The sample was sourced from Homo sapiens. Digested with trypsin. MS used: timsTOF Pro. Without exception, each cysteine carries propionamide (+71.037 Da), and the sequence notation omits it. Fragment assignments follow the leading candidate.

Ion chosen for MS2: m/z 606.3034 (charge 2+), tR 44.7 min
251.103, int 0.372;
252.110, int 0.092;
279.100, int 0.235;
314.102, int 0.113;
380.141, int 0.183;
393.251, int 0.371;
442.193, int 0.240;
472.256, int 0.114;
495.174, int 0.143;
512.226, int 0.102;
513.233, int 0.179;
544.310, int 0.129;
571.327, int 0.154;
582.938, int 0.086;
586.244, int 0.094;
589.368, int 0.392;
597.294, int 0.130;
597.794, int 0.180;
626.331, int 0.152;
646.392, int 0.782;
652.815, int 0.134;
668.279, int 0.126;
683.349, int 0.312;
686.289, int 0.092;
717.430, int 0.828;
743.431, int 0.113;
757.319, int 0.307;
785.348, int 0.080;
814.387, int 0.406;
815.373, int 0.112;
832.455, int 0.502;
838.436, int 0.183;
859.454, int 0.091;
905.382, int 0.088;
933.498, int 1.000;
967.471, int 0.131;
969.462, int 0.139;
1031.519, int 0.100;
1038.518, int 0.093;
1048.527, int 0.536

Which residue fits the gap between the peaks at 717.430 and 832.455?
The distance between the peaks is 115.025, which fits the residue mass of aspartate (D), 115.027.

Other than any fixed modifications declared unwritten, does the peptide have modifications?
No, none to report.

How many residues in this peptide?
Length: 11 residues.

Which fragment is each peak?
y3 +FVK = 393.251 | y5 +PV = 589.368 | y6 +G = 646.392 | y7 +A = 717.430 | y8 +D = 832.455 | y9 +T = 933.498 | y10 +D = 1048.527 | b2 +YD = 279.100 | b3 +T = 380.141 | b4 +D = 495.174 | y10-NH3 = 1031.519 | a2 = 251.103 | precursor-H2O++ = 597.294 | precursor-NH3++ = 597.794

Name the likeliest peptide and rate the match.
YDTDAGPVFVK, 0.99

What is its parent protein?
Fructosamine-3-kinase (FN3K, Q9H479), residues 31 to 41.

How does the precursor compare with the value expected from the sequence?
The expected m/z is 606.3008, making the error +4.3 ppm.

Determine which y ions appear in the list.
y3, y5, y6, y7, y8, y9 and y10.

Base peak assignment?
The signal at m/z 933.498 is annotated y9: the last 9 residues (TDAGPVFVK), charge 1+.